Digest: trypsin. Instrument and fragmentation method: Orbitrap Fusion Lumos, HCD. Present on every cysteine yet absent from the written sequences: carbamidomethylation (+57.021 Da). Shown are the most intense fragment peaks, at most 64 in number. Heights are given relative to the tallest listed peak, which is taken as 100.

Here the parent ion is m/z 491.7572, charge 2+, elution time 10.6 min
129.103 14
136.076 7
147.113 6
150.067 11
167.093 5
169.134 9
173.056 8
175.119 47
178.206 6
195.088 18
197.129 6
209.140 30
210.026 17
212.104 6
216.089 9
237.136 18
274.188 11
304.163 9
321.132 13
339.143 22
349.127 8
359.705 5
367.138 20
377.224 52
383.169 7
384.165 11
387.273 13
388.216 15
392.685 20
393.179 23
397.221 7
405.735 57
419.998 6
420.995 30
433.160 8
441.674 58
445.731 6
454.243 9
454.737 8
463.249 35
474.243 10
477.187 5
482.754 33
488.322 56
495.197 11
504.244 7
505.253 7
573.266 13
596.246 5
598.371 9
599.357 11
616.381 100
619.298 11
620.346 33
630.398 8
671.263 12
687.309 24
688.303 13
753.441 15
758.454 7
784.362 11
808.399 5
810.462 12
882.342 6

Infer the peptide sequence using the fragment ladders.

A precursor at m/z 491.7572 with charge 2+ means a neutral mass of 981.500 Da.

With water plus a proton (19.018) as the starting point, the y ladder from the C-terminus reads:
y1 175.119: +156.101 = R
y2 274.188: +99.069 = V
y3 387.273: +113.085 = L/I
y4 488.322: +101.049 = T
y5 616.381: +128.059 = Q
y6 753.441: +137.060 = H
y7 810.462: +57.021 = G
Subtract the last y ion from the whole peptide (MH+): 172.05 = maybe D + G; order not shown

Starting from a proton (1.007), the b series reads from the N-terminus:
b2 173.056: +172.049 = maybe D + G; order not shown
b4 367.138: +194.082 = maybe G + H; order not shown
b5 495.197: +128.059 = Q
b6 596.246: +101.049 = T
b8 808.399: +212.153 = maybe L/I + V; order not shown
Going from the last b ion to the whole peptide (MH+ minus water): 156.10 = R

That gives [172.049]GHQTLVR; these steps do not settle the rest. Any L could be I.

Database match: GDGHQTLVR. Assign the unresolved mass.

172.049 Da is GD, whose residues add up to 172.048.
The peptide's calculated mass is 981.499 Da.

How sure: 99%
Interpreted peaks: 175.119 = y1 +R | 274.188 = y2 +V | 387.273 = y3 +L | 488.322 = y4 +T | 616.381 = y5 +Q | 753.441 = y6 +H | 377.224 = y6 2+ | 810.462 = y7 +G | 405.735 = y7 2+ | 463.249 = y8 2+ +D | 173.056 = b2 +GD | 367.138 = b4 +GH | 495.197 = b5 +Q | 596.246 = b6 +T | 808.399 = b8 +LV | 598.371 = y5-H2O | 599.357 = y5-NH3 | 397.221 = y7-NH3 2+ | 454.243 = y8-H2O 2+ | 454.737 = y8-NH3 2+ | 349.127 = b4-H2O | 477.187 = b5-H2O | 339.143 = a4 | 482.754 = p-H2O 2+ | 167.093 = int GH-CO | 195.088 = int GH